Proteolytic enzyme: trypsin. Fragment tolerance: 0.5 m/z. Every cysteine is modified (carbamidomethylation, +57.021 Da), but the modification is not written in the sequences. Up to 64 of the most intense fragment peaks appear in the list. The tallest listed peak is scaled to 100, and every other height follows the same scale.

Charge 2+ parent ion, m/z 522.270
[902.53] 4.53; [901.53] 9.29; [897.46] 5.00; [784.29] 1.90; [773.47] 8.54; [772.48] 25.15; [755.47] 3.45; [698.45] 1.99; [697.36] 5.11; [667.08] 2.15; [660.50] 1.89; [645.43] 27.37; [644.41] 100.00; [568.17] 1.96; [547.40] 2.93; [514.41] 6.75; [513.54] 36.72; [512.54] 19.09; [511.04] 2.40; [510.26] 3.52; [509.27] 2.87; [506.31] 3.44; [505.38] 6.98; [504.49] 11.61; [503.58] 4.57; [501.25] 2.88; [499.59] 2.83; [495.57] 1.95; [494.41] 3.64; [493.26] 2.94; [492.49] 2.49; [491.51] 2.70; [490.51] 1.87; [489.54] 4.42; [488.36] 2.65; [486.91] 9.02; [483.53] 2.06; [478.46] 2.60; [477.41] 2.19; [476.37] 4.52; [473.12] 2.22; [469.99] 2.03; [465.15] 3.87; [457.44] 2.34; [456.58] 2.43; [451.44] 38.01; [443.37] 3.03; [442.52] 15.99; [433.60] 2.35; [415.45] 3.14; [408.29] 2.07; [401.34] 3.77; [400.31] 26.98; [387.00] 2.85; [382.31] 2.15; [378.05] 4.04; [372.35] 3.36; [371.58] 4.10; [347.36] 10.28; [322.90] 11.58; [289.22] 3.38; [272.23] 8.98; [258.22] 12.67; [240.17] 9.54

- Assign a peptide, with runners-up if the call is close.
  AAEQPAESIK
Assignment confidence: firm
Next best: -

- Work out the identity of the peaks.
    272.23 b3
  322.90 y6++
  347.36 y3
  382.31 b4-H2O
  400.31 b4
  401.34 b4 isotope
  442.52 y8-H2O++
  451.44 y8++
  476.37 y4
  486.91 y9++
  513.54 p-H2O++
  547.40 y5
  644.41 y6
  645.43 y6 isotope
  697.36 b7
  698.45 b7 isotope
  755.47 y7-NH3
  772.48 y7
  773.47 y7 isotope
  897.46 b9
  901.53 y8
  902.53 y8 isotope

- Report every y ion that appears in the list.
  y3, y4, y5, y6, y7, y8 and y9.